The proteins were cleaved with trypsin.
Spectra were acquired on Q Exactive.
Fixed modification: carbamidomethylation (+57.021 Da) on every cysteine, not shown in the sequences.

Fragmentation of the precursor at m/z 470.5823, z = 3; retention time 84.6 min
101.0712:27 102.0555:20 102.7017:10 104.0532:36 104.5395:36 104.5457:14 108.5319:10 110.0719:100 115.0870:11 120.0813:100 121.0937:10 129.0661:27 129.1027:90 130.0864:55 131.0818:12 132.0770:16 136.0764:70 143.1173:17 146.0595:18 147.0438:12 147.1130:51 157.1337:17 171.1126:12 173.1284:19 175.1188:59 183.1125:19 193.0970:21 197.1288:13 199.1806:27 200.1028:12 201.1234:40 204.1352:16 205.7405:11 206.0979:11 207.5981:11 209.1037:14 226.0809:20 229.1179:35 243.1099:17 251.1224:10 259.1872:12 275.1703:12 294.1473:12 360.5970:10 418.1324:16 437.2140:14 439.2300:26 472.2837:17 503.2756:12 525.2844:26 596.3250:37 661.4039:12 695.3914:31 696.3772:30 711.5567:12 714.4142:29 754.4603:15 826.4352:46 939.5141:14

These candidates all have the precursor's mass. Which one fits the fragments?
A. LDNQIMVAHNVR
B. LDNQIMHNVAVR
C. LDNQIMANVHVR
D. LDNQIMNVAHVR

A, that is, LDNQIMVAHNVR.

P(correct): 99%
Marked peaks: 110.07 = Imm-H, 175.12 = y1, 826.44 = y7, 201.12 = a2, 596.33 = y5, 104.05 = Imm-M, 229.12 = b2, 695.39 = y6, 101.07 = Imm-Q, 525.28 = y4, 939.51 = y8